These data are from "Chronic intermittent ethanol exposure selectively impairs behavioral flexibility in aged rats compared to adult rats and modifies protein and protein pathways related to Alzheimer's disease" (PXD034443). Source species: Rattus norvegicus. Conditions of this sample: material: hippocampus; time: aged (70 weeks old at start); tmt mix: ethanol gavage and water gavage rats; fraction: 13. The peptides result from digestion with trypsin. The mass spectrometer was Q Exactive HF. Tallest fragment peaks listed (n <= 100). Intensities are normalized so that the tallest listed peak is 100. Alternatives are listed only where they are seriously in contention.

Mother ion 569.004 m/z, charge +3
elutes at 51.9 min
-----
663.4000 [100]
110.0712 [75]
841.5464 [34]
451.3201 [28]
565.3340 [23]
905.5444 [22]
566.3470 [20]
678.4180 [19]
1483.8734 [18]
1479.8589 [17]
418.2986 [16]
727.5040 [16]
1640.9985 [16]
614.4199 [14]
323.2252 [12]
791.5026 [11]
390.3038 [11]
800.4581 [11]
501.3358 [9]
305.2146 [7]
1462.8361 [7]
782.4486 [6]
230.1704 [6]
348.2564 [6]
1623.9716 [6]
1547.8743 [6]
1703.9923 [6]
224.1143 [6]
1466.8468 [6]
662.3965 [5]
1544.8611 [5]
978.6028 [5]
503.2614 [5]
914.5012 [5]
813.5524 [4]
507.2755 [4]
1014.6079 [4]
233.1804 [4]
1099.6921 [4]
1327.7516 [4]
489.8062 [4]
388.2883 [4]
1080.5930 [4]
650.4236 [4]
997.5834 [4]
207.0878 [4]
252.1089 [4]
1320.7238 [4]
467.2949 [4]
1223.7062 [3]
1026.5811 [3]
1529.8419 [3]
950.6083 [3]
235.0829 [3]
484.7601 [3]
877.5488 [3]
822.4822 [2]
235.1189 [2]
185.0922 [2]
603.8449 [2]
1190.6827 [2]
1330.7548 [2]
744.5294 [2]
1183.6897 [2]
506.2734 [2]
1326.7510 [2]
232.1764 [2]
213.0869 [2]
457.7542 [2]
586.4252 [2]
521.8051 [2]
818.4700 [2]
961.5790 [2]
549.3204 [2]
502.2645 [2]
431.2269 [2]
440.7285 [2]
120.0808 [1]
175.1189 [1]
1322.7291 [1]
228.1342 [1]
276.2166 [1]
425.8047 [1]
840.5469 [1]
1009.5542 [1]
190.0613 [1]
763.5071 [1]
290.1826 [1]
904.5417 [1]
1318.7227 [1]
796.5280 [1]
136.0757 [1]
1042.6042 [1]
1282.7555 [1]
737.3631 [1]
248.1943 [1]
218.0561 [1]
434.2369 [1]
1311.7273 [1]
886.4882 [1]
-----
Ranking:
1) (tmtpro)-IM(ox)LLNHPDK(tmtpro) [moderate]
2) (tmtpro)-IM(ox)ILNHPDK(tmtpro) [very weak]
Neutral mass: 1703.990 Da
Matched peaks (best match): {"y3": 663.4000, "imm. H": 110.0712, "b5-CH4SO": 841.5464, "y1": 451.3201, "b2": 565.3340, "b5": 905.5444, "y2": 566.3470, "b3": 678.4180, "b1": 418.2986, "b4-CH4SO": 727.5040, "b3-CH4SO": 614.4199, "b4": 791.5026, "a1": 390.3038, "y4": 800.4581, "b2-CH4SO": 501.3358, "whole tag": 305.2146, "y4-H2O": 782.4486, "internal NH-CO": 224.1143, "b6-CH4SO": 978.6028, "y5": 914.5012, "a6": 1014.6079, "a3": 650.4236, "internal NH": 252.1089, "y8-CH4SO": 1223.7062, "a5": 877.5488, "internal HP": 235.1189, "internal PD-CO": 185.0922, "b8-CH4SO": 1190.6827, "internal PD": 213.0869, "y5++": 457.7542, "b6++": 521.8051, "y2-NH3": 549.3204, "internal LN": 228.1342, "a4": 763.5071, "b6": 1042.6042}